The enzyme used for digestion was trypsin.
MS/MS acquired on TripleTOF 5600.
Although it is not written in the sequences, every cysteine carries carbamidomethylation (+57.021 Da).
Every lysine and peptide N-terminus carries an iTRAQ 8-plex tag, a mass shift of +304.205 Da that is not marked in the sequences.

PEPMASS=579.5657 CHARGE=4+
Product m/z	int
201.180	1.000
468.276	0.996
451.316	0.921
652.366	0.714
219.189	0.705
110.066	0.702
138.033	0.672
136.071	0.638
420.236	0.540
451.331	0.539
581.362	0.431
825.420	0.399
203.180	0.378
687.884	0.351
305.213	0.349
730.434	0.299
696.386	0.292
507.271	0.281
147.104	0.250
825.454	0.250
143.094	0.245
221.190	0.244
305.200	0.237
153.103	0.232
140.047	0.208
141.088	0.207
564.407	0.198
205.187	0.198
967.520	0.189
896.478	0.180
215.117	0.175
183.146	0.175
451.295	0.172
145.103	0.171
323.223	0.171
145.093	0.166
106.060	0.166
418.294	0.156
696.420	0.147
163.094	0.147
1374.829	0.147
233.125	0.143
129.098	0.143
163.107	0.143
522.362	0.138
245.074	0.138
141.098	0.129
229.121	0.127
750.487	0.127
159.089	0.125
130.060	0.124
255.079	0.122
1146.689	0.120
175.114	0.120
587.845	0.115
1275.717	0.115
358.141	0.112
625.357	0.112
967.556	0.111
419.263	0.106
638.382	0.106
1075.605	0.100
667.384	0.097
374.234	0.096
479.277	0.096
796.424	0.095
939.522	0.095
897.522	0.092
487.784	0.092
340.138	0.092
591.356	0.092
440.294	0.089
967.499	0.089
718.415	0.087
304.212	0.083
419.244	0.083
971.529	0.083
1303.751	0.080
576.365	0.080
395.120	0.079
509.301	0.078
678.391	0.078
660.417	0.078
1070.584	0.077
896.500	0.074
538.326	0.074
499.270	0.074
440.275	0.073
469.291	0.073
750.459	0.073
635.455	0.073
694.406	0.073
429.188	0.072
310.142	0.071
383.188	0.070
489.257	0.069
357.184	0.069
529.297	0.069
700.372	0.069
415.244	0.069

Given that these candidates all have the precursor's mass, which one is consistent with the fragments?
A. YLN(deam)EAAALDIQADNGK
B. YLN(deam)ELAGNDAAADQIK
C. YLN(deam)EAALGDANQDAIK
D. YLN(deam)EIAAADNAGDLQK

C fits best. Per candidate, the matched b and y ions number 7 for A, 6 for B, 9 for C and 5 for D.

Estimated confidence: 99%
Peak identities: [(305.213, "whole tag"), (440.275, "a1"), (451.316, "y1"), (468.276, "b1"), (487.784, "y6-H2O 2+"), (564.407, "y2"), (581.362, "b2"), (696.386, "b3"), (750.459, "y4"), (825.420, "b4"), (896.478, "b5"), (967.499, "b6")]